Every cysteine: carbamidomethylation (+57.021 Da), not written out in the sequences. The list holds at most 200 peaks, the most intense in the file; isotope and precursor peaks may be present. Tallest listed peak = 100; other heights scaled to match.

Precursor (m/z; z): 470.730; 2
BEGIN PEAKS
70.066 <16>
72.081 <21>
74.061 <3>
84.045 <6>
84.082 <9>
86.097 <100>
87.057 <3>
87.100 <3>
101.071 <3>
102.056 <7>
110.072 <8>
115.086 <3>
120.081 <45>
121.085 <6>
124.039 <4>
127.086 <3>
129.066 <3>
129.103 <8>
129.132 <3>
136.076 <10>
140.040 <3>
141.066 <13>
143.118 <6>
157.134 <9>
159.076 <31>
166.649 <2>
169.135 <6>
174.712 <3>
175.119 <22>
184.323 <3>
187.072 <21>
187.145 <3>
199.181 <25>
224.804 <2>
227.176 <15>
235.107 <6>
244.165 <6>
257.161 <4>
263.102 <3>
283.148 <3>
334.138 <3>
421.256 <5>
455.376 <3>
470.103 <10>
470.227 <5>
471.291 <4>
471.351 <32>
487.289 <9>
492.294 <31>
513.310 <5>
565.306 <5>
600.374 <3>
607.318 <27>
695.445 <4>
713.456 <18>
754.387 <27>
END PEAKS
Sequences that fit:
1) GEFDAFVR (0.99)
Matched intensity: 42%
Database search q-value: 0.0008
Order taken from the database: G1-E2, F6-V7
Assignments: 175.119: y1; 421.256: y3; 492.294: y4; 607.318: y5; 754.387: y6; 187.072: b2; 334.138: b3; 257.161: y2-NH3; 159.076: a2; 235.107: int(FD-CO); 263.102: int(FD); 72.081: V immonium; 84.045: E-H2O immonium; 102.056: E immonium; 120.081: F immonium; 121.085: F immonium iso1

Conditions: The sample is from Pseudomonas aeruginosa BWHPSA046. Recorded for this sample: strain: PAO1; material: total cell lysate; extract: streptavidin enrichment of desthiobiotin-clicked proteins. Enzyme: trypsin. MS used: Q Exactive Plus. Peaks come from MaxQuant's processed lists, in which most multiply charged fragments are given as 1+.